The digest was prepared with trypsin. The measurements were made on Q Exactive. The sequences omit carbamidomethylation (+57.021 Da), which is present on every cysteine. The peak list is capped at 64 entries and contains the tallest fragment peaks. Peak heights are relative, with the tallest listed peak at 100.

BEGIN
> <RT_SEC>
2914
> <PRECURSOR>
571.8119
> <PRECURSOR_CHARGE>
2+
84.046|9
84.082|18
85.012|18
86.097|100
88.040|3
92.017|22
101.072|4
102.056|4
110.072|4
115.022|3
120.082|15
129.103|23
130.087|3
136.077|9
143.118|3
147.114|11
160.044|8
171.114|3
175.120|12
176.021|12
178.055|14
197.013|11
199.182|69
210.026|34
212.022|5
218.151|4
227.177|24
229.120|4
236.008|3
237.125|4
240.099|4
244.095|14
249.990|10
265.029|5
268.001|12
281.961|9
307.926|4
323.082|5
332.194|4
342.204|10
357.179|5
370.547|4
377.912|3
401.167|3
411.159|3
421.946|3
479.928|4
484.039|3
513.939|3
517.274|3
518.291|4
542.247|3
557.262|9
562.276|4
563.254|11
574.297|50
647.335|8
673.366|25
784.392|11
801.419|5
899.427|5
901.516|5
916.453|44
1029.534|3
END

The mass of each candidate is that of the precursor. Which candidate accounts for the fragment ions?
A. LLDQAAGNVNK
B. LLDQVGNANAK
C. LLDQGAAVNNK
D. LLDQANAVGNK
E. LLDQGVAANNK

B fits best. Ion matches (b and y): 7 for A, 11 for B, 7 for C, 7 for D and 8 for E.

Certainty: confident
Ions assigned: L/I immonium = 86.097 | a(2) = 199.182 | y(6) = 574.297 | y(9) = 916.453 | y(7) = 673.366 | b(2) = 227.177 | y(1)-H2O = 129.103 | K-NH3 immonium = 84.082 | internal DQ = 244.095 | y(1) = 147.114 | y(8)-NH3 = 784.392 | b(3) = 342.204 | Q-NH3 immonium = 84.046 | y(8) = 801.419 | internal LDQ = 357.179 | y(9)-NH3 = 899.427 | internal LD = 229.120 | Q immonium = 101.072 | y(3) = 332.194 | y(2) = 218.151 | y(5) = 517.274 | y(10) = 1029.534 | D immonium = 88.040 | y(1)-NH3 = 130.087